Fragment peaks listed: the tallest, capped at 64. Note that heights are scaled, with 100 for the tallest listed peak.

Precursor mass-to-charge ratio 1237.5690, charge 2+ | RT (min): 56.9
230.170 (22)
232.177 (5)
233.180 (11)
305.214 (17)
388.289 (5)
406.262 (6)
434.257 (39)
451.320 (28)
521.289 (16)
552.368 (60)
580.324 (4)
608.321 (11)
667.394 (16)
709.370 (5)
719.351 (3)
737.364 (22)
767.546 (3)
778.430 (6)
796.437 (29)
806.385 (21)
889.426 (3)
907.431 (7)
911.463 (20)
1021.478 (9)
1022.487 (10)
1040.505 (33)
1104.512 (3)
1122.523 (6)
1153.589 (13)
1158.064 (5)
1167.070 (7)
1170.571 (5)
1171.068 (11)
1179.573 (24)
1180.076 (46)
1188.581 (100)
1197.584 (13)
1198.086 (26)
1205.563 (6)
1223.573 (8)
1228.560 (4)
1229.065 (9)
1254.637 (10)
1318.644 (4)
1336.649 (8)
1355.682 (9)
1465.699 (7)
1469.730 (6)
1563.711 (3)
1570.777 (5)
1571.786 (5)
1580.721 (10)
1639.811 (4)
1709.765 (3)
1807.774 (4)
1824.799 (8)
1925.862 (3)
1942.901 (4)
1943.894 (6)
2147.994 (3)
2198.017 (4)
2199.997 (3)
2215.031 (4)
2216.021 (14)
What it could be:
1) [TMTpro]-ESSES[Phospho]TNTTIEDEDTK[TMTpro]	good
Formula: C85[13C]14H163N20[15N]4O46P; Intensity explained: 71%; Bonds covered: 15 of 15; Neutral mass: 2473.123 Da
Fragment ions:
  305.214 cleaved tag
  406.262 a1
  434.257 b1
  451.320 y1
  521.289 b2
  552.368 y2
  580.324 a3
  608.321 b3
  667.394 y3
  709.370 a4
  719.351 b4-H2O
  737.364 b4
  778.430 y4-H2O
  796.437 y4
  806.385 b5-H3PO4
  907.431 b6-H3PO4
  911.463 y5
  1021.478 b7-H3PO4
  1022.487 y6-H2O
  1040.505 y6
  1122.523 b8-H3PO4
  1153.589 y7
  1188.581 precursor-H3PO4++
  1223.573 b9-H3PO4
  1228.560 precursor-H2O++
  1229.065 precursor-NH3++
  1254.637 y8
  1336.649 b10-H3PO4
  1355.682 y9
  1465.699 b11-H3PO4
  1469.730 y10
  1570.777 y11
  1571.786 y11 iso1
  1580.721 b12-H3PO4
  1639.811 y12-H3PO4
  1709.765 b13-H3PO4
  1824.799 b14-H3PO4
  1942.901 y15-H3PO4
  1943.894 y15-H3PO4 iso1

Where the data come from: Sample species: Mus musculus. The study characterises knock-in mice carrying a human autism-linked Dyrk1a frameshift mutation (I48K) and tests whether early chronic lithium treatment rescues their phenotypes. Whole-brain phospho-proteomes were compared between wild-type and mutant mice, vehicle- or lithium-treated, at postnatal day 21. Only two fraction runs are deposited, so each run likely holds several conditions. The sample: material: whole brain; time: postnatal day 21; extract: phosphopeptide immunoaffinity enrichment. The enzyme used for digestion was trypsin. Instrument = Orbitrap Fusion; fragmentation = HCD.